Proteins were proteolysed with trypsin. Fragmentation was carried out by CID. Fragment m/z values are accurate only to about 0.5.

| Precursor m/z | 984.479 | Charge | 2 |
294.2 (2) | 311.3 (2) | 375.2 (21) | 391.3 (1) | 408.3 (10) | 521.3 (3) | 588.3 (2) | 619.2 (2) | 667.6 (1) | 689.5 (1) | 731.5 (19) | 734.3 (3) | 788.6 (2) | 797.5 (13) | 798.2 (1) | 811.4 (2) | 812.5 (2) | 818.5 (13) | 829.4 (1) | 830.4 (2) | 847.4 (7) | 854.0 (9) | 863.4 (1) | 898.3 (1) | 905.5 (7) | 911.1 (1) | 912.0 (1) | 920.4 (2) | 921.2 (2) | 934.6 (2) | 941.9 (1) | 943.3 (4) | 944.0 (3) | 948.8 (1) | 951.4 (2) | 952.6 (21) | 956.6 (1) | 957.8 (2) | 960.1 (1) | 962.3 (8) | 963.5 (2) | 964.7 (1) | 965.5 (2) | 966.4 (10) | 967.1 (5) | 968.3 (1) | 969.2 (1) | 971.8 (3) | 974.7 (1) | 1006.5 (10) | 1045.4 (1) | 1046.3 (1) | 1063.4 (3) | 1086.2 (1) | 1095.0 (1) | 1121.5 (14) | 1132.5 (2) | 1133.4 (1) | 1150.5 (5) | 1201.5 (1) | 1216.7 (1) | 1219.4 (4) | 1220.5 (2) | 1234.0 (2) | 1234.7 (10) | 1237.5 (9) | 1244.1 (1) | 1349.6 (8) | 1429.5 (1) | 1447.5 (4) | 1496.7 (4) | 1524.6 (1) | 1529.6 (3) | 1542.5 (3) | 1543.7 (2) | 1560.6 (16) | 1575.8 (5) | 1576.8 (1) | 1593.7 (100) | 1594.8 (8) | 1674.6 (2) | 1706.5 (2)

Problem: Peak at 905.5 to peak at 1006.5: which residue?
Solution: Peak-to-peak difference 101.0; matches threonine (T), residue mass 101.0.

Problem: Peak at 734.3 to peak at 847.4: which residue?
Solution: The peaks are 113.1 apart, matching leucine or isoleucine (L/I) with residue mass 113.1.

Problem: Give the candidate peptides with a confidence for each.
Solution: M(ox)NIPFDLDTSSPLINM(ox)K (99%)

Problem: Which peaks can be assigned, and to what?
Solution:
* 375.2 = b3
* 408.3 = y3
* 521.3 = y4
* 619.2 = b5
* 731.5 = y6
* 734.3 = b6
* 788.6 = y14-H2O^2+
* 797.5 = y14^2+
* 818.5 = y7
* 830.4 = b7-NH3
* 847.4 = b7
* 854.0 = y15^2+
* 905.5 = y8
* 962.3 = b8
* 963.5 = b8 13C
* 1006.5 = y9
* 1063.4 = b9
* 1121.5 = y10
* 1150.5 = b10
* 1219.4 = b11-H2O
* 1234.7 = y11
* 1237.5 = b11
* 1349.6 = y12
* 1447.5 = b13
* 1496.7 = y13
* 1560.6 = b14
* 1575.8 = y14-H2O
* 1593.7 = y14
* 1594.8 = y14 13C

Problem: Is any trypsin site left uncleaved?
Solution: No missed sites.

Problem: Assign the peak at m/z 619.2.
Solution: m/z 619.2 corresponds to b5, i.e. the first 5 residues (MNIPF), charge 1+.